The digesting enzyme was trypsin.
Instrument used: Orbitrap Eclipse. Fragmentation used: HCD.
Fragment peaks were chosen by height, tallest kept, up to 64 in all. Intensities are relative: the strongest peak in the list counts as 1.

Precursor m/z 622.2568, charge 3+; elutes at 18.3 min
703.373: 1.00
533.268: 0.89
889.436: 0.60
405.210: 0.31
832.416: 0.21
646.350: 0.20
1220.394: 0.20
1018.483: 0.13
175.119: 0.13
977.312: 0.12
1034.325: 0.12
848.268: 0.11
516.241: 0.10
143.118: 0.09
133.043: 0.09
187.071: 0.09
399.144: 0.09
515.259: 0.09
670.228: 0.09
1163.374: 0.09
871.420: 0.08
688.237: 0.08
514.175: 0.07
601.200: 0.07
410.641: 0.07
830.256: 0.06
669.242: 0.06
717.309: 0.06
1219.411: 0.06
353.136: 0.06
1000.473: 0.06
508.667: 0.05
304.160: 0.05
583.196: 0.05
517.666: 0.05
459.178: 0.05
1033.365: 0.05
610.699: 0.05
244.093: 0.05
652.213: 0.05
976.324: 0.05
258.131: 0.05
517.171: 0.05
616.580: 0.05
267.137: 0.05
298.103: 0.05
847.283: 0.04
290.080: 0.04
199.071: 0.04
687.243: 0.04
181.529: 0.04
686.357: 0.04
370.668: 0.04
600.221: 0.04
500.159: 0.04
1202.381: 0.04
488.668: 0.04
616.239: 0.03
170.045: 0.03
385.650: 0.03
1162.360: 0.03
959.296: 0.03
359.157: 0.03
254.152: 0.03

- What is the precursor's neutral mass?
  Taking the proton mass 1.00728 off the m/z and then multiplying by 3 gives 1863.749 Da.

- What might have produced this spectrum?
  TC[Carbamidomethyl]HNSSC[Carbamidomethyl]EGEGIQTER (prob. 99%)

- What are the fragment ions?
  133.043 is imm. C(cam); 175.119 is y1; 187.071 is int EG; 244.093 is int GEG; 258.131 is y4-H2O^2; 267.137 is y4^2; 290.080 is int C[Carbamidomethyl]E; 304.160 is y2; 359.157 is int QTE; 399.144 is b3; 405.210 is y3; 488.668 is b8^2; 508.667 is b9-NH3^2; 515.259 is y4-H2O; 516.241 is y4-NH3; 517.171 is b9^2; 533.268 is y4; 583.196 is b5-NH3; 600.221 is b5; 601.200 is b11-H2O^2; 616.580 is parent-NH3^3; 646.350 is y5; 669.242 is b6-H2O; 670.228 is b6-NH3; 687.243 is b6; 703.373 is y6; 830.256 is b7-NH3; 832.416 is y7; 847.283 is b7; 871.420 is y8-H2O; 889.436 is y8; 959.296 is b8-NH3; 976.324 is b8; 1000.473 is y9-H2O; 1018.483 is y9; 1202.381 is b11-NH3; 1219.411 is b11

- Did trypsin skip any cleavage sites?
  No site was missed.

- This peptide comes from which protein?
  Female cement gland secreted 2 (A0A649ZU97), residues 790 to 805; the same sequence is also encoded elsewhere (other genes: 1).